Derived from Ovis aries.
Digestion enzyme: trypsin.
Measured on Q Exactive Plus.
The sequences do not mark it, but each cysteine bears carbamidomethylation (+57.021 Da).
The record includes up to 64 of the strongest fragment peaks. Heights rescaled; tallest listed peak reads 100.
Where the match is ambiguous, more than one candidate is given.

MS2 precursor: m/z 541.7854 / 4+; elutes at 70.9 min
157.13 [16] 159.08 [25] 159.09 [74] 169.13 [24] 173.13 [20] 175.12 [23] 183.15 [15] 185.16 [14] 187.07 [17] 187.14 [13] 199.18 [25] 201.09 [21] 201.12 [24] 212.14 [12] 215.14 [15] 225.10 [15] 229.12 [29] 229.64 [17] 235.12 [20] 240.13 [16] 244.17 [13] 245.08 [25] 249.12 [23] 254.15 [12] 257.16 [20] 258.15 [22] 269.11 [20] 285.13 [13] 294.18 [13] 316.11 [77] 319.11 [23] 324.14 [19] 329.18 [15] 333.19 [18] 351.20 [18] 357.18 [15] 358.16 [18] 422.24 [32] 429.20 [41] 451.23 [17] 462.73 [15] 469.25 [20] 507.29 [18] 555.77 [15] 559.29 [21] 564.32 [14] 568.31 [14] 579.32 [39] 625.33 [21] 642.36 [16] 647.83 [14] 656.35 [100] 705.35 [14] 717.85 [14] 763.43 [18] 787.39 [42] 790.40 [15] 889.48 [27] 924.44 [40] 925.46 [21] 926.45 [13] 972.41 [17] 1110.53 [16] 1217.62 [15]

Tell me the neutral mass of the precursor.
The expression (m/z − 1.00728) × 4 evaluates to 2163.112 Da.

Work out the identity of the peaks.
422.24 = y3 +FQK | 559.29 = y4 +H | 656.35 = y5 +P | 787.39 = y6 +M | 924.44 = y7 +H | 462.73 = y7++ | 1110.53 = y8 +W | 555.77 = y8++ | 647.83 = y10++ +AL | 705.35 = y11++ +D | 790.40 = y13++ +GL | 642.36 = b6 | 257.16 = y2-H2O | 258.15 = y2-NH3 | 469.25 = b4-NH3 | 568.31 = b5-NH3 | 625.33 = b6-NH3 | 254.15 = int PVG | 294.18 = int PPV | 351.20 = int PPVG | 357.18 = int GLDA | 579.32 = int PPVGLD | 159.09 = imm(W)

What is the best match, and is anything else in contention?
{"YKPPVGLDALWHMPHFQK": "99%"}

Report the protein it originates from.
Uncharacterized protein (JEQ12_013451, A0A6P3E459), residues 227 to 244 (not unique: other genes encoding it, 1).

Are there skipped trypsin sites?
Zero missed sites.